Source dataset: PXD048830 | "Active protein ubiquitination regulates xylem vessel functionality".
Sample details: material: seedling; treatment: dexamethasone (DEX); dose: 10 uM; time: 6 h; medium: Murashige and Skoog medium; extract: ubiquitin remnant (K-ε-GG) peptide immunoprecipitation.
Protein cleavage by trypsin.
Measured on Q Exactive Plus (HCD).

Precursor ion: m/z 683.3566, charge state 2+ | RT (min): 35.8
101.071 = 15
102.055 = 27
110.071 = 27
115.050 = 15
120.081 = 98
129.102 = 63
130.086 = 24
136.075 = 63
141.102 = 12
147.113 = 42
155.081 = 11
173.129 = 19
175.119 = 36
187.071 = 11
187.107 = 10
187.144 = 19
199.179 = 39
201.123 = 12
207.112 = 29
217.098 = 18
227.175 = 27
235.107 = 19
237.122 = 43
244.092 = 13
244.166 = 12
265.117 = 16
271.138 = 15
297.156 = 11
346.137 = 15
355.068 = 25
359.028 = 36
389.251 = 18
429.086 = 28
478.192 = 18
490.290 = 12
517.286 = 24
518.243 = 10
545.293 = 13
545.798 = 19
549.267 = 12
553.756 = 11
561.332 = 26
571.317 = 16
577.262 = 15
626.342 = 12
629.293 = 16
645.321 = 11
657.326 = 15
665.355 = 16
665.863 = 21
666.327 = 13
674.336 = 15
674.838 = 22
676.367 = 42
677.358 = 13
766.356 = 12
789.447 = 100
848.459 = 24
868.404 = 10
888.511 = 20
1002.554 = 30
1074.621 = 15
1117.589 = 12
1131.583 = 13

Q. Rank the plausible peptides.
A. FSENVLDATK[GG]K - 99%

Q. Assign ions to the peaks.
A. 147.113 y1; 389.251 y2; 490.290 y3; 561.332 y4; 676.367 y5; 789.447 y6; 888.511 y7; 1002.554 y8; 1131.583 y9; 235.107 b2; 478.192 b4; 577.262 b5; 129.102 y1-H2O; 130.086 y1-NH3; 217.098 b2-H2O; 346.137 b3-H2O; 207.112 a2; 549.267 a5; 674.336 precursor-H2O++; 674.838 precursor-NH3++; 102.055 immonium E; 120.081 immonium F

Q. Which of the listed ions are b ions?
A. b2, b4 and b5.